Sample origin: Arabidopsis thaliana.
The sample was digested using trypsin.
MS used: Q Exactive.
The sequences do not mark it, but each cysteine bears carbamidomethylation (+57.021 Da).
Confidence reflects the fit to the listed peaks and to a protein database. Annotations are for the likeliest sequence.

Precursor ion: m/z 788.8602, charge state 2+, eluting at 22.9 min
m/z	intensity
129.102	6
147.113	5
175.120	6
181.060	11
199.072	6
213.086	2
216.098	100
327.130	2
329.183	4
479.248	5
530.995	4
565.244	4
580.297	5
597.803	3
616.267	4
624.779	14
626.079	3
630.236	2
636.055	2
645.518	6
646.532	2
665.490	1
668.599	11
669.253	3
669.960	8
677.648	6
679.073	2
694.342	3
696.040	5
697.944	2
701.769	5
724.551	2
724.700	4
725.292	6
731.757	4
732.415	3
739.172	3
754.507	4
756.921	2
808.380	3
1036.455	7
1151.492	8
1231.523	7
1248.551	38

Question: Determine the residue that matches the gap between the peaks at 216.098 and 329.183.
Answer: The spacing of 113.085 matches leucine or isoleucine (L/I), whose residue mass is 113.084.

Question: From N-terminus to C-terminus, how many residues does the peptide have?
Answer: Number of residues: 15.

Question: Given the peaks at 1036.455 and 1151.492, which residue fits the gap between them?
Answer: The observed gap, 115.037, agrees with the residue mass of aspartate (D), 115.027.

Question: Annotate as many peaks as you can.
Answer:
b(2) 216.098
y(12) 1248.551
y(12)^2 624.779
y(11) 1151.492
y(10) 1036.455
y(12)-NH3 1231.523
b(2)-NH3 199.072
y(1)-H2O 129.102
y(6) 580.297
y(1) 147.113
y(5) 479.248
b(3) 329.183
y(12)-NH3^2 616.267
y(7) 694.342
y(8) 808.380
internal PDN 327.130
internal PD 213.086

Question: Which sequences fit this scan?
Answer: SQIPDNNNNTSSSAK - high

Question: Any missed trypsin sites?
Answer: Zero missed sites.